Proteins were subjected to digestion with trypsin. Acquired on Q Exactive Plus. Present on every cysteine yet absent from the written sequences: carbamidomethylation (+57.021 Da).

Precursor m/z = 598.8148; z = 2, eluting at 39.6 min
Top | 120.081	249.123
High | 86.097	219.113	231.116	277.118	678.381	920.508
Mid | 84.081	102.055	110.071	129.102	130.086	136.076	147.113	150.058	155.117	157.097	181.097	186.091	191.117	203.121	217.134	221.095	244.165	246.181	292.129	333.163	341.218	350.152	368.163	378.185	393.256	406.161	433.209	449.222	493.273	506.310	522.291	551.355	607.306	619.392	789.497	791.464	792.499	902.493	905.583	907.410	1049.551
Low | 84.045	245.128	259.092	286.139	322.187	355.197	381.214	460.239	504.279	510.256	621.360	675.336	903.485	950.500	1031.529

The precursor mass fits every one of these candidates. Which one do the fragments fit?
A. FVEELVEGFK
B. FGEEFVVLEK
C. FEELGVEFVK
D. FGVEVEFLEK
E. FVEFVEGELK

FEELGVEFVK, candidate C.

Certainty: confident
Peak identities: y1 147.113 | y2 246.181 | y4 522.291 | y5 621.360 | y6 678.381 | y7 791.464 | y8 920.508 | y9 1049.551 | b2 277.118 | b3 406.161 | b6 675.336 | y1-H2O 129.102 | y1-NH3 130.086 | y4-H2O 504.279 | y8-H2O 902.493 | y8-NH3 903.485 | a2 249.123 | int GV 157.097 | int EE 259.092 | int GVE 286.139 | int GVEF 433.209 | imm(E-H2O) 84.045 | imm(K-NH3) 84.081 | imm(L/I) 86.097 | imm(E) 102.055 | imm(F) 120.081